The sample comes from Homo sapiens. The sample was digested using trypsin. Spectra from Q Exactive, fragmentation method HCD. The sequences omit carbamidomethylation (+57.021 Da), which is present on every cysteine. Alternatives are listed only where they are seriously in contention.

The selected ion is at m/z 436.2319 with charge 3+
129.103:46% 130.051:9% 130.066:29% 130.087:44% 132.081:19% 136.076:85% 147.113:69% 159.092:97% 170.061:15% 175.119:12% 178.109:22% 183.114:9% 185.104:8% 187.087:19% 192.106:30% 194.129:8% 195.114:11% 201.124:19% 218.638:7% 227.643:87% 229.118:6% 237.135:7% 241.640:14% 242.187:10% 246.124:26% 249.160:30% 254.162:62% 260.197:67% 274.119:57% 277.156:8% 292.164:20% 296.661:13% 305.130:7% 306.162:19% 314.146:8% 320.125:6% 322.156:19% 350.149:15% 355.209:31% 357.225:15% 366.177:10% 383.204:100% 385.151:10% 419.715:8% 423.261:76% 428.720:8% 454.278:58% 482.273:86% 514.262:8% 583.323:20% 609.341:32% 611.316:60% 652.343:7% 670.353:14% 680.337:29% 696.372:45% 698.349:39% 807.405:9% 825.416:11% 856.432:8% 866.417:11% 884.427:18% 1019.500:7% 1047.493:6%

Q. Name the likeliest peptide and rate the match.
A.
1. PREVESWYLK: firm

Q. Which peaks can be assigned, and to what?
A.
147.113,y1
260.197,y2
423.261,y3
609.341,y4
696.372,y5
825.416,y6
254.162,b2
383.204,b3
192.106,b3^2+
482.273,b4
241.640,b4^2+
611.316,b5
306.162,b5^2+
698.349,b6
884.427,b7
1047.493,b8
129.103,y1-18
130.087,y1-17
242.187,y2-18
296.661,y4-17^2+
807.405,y6-18
237.135,b2-17
366.177,b3-17
680.337,b6-18
866.417,b7-18
355.209,a3
454.278,a4
583.323,a5
670.353,a6
856.432,a7
1019.500,a8
201.124,internal EV-28
229.118,internal EV
246.124,internal SW-28
249.160,internal YL-28
274.119,internal SW
277.156,internal YL
322.156,internal WY-28
350.149,internal WY
514.262,internal REVE
136.076,Imm-Y
159.092,Imm-W

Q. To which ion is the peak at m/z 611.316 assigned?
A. mz=611.316; ion=b5; description=the first 5 residues (PREVE), charge 1+

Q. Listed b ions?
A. b2, b3, b4, b5, b6, b7 and b8.

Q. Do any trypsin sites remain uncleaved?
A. Cleavage was missed after R2, for a total of 1.